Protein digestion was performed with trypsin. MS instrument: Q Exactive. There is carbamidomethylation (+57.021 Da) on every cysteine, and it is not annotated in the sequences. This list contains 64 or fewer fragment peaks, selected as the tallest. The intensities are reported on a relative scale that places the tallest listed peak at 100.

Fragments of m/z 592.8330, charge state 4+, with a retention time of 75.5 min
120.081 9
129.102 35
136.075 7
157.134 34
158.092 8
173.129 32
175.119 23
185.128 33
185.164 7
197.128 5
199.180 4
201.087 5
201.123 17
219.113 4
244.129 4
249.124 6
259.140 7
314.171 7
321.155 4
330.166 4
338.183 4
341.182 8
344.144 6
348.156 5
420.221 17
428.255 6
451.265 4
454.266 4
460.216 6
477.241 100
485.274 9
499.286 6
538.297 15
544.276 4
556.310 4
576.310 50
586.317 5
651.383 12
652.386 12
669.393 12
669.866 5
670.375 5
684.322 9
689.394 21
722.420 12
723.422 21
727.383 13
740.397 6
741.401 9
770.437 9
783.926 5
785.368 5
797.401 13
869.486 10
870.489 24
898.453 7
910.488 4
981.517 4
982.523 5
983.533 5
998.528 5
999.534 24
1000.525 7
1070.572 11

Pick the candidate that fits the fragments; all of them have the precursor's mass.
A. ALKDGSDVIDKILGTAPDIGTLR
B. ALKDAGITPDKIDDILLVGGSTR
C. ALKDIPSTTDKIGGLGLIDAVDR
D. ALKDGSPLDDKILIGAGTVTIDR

ALKDAGITPDKIDDILLVGGSTR, listed as B. Per candidate, the matched b and y ions number 5 for A, 15 for B, 3 for C and 5 for D.

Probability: 99%
Marked peaks: 175.12 (y1), 420.22 (y4), 477.24 (y5), 576.31 (y6), 689.39 (y7), 185.13 (b2), 428.26 (b4), 499.29 (b5), 556.31 (b6), 669.39 (b7), 770.44 (b8), 982.52 (b10), 669.87 (b13^2+), 727.38 (b14^2+), 783.93 (b15^2+), 158.09 (y1-17), 259.14 (y2-17), 460.22 (y5-17), 538.30 (b6-18), 651.38 (b7-18), 157.13 (a2), 244.13 (internal-KD), 341.18 (internal-PDK), 344.14 (internal-IDD), 454.27 (internal-PDKI), 684.32 (internal-PDKIDD), 983.53 (b10 isotope)